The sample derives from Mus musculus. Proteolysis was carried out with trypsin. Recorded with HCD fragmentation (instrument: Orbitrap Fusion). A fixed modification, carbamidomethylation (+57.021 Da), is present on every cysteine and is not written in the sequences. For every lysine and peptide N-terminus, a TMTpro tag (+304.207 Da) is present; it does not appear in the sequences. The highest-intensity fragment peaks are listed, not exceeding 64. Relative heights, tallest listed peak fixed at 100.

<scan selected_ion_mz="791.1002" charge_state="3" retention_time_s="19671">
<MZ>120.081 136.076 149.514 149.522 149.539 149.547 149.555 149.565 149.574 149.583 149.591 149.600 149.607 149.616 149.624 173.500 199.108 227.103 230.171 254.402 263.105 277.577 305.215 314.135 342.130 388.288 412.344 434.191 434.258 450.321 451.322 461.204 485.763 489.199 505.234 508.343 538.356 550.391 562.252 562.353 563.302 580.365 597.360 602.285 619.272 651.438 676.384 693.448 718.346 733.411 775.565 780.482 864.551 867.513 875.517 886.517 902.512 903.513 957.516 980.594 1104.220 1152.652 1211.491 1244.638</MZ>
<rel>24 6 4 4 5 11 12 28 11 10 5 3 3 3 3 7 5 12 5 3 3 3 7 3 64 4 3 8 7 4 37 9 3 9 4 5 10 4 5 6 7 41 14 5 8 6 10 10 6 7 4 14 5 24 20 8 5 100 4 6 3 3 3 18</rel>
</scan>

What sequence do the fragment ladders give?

Converting the precursor at m/z 791.1002 (3+) to neutral mass gives 2370.279 Da.

y series | from C-terminus | start H2O + H+ (19.018):
y1 451.322: +432.304 = K(+304.21)
y2 580.365: +129.043 = E
y3 693.448: +113.083 = L/I
y4 780.482: +87.034 = S
y5 867.513: +87.031 = S
y6 980.594: +113.081 = L/I
Gap from the last y ion to MH+: 1390.69 = residues left unassigned

b series from the N-terminal end, starting value H+ (1.007):
b1 434.258: +433.251 = E with the terminal +304.21
b2 563.302: +129.044 = E
b3 676.384: +113.082 = L/I
b4 733.411: +57.027 = G
b6 903.513: +170.102 = possibly A + V, or G + L/I (order not shown)
b? 1244.638: +341.125 = residues left unassigned

Joining the ladders at b 1244.638 and y 980.594: 147.06 = F

So far the sequence reads EELG[170.102 Da][341.125 Da]FLSSLEK, with masses in place of the unread parts. Leu and Ile weigh the same, so both are written L.

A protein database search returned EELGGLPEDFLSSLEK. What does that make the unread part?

170.102 Da is GL, whose residues add up to 170.106.
341.125 Da is PED, whose residues add up to 341.122.
The whole peptide comes to 2370.282 Da, against 2370.279 measured.

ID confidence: near certain, 99%
Explained peaks: 451.322 = y1, 580.365 = y2, 693.448 = y3, 780.482 = y4, 867.513 = y5, 980.594 = y6, 434.258 = b1, 563.302 = b2, 676.384 = b3, 733.411 = b4, 903.513 = b6, 1244.638 = b9, 562.353 = y2-H2O, 875.517 = a6, 199.108 = int PE-CO, 227.103 = int PE, 263.105 = int DF, 342.130 = int PED, 489.199 = int PEDF, 505.234 = int EDFL, 602.285 = int PEDFL, 120.081 = imm F, 305.215 = whole tag